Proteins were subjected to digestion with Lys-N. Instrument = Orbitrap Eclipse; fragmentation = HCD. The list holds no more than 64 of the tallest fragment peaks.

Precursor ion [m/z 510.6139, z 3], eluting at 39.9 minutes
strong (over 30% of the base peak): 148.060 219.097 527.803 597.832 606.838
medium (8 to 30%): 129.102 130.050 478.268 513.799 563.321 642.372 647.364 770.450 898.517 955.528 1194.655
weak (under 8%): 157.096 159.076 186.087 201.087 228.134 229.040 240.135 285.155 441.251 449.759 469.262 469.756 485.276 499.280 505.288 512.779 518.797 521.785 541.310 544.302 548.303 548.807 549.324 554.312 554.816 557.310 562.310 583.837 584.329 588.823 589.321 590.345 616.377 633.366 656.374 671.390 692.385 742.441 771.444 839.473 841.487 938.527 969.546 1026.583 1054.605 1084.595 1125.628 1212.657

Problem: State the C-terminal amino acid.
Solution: That is glutamate (E).

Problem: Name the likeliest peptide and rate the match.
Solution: KTREGVVQGVASVAE
Estimated probability: 99%
Alternatives: nothing close

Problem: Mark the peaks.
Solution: [(129.102, "internal GV-CO"), (130.050, "y1-H2O"), (148.060, "y1"), (157.096, "internal GV"), (159.076, "internal AS"), (186.087, "internal QG"), (201.087, "y2-H2O"), (219.097, "y2"), (228.134, "internal VQ"), (285.155, "internal VQG"), (441.251, "b8-NH3²⁺"), (449.759, "b8²⁺"), (469.262, "b9-H2O²⁺"), (469.756, "b9-NH3²⁺"), (478.268, "b9²⁺"), (518.797, "b10-H2O²⁺"), (527.803, "b10²⁺"), (554.816, "b11-NH3²⁺"), (563.321, "b11²⁺"), (597.832, "b12-H2O²⁺"), (606.838, "b12²⁺"), (647.364, "b13-H2O²⁺"), (656.374, "b13²⁺"), (671.390, "b6"), (770.450, "b7"), (898.517, "b8"), (955.528, "b9"), (1054.605, "b10"), (1125.628, "b11"), (1194.655, "b12-H2O"), (1212.657, "b12")]

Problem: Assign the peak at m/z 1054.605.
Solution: mz=1054.605; ion=b10; description=the first 10 residues (KTREGVVQGV), charge 1+

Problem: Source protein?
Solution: Beta-synuclein (SNCB, Q16143), residues 43 to 57.

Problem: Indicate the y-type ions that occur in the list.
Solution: y1 and y2.

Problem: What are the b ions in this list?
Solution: b6, b7, b8, b9, b10, b11, b12 and b13.